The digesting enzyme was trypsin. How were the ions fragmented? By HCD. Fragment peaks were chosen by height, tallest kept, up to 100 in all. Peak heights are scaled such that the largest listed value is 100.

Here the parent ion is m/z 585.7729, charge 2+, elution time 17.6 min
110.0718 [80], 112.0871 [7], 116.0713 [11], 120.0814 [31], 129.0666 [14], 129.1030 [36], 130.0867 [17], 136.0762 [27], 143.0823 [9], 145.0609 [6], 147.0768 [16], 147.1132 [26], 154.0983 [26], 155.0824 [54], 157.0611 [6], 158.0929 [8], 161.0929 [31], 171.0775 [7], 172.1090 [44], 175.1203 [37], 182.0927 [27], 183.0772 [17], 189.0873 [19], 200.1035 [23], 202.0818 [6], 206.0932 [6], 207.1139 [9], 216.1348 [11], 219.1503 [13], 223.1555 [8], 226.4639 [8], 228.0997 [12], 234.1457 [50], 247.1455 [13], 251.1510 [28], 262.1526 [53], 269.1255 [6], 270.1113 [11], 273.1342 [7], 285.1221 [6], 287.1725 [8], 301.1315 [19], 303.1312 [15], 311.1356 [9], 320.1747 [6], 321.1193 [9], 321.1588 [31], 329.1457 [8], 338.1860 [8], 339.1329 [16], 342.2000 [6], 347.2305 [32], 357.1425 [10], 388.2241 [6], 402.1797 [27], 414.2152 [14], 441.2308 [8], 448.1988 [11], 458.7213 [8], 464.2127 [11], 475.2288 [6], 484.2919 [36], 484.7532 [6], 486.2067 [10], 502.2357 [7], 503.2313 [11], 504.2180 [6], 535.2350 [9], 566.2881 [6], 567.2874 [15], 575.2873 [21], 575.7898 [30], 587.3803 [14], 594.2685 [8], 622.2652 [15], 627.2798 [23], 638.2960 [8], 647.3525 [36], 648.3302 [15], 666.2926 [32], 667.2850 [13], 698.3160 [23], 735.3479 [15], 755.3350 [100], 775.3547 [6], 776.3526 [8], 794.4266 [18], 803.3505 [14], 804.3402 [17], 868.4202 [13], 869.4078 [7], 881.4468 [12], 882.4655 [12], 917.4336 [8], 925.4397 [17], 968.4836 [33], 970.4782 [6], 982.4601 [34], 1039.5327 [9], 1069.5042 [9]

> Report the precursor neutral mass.
Mass (neutral) 1169.531 Da, computed as (m/z − 1.00728) × 2.

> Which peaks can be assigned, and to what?
112.0871 -> imm R-17, 136.0762 -> imm Y, 158.0929 -> y1-17, 161.0929 -> a2, 171.0775 -> b2-18, 175.1203 -> y1, 189.0873 -> b2, 202.0818 -> int. SGG, 228.0997 -> b3-18, 262.1526 -> y2, 285.1221 -> b4-18, 303.1312 -> b4, 464.2127 -> y4, 627.2798 -> y5, 698.3160 -> y6, 755.3350 -> y7, 776.3526 -> b9-18, 868.4202 -> y8, 925.4397 -> y9, 982.4601 -> y10, 1069.5042 -> y11

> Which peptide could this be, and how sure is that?
TSGGLGAYSDSR (prob. 0.99)

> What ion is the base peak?
m/z 755.3350 represents y7, namely the last 7 residues (GAYSDSR), charge 1+.

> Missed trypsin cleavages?
No.

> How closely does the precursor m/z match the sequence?
We calculate m/z 585.7729, so the error is 0.0 ppm.

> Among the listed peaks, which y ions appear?
y1, y2, y4, y5, y6, y7, y8, y9, y10 and y11.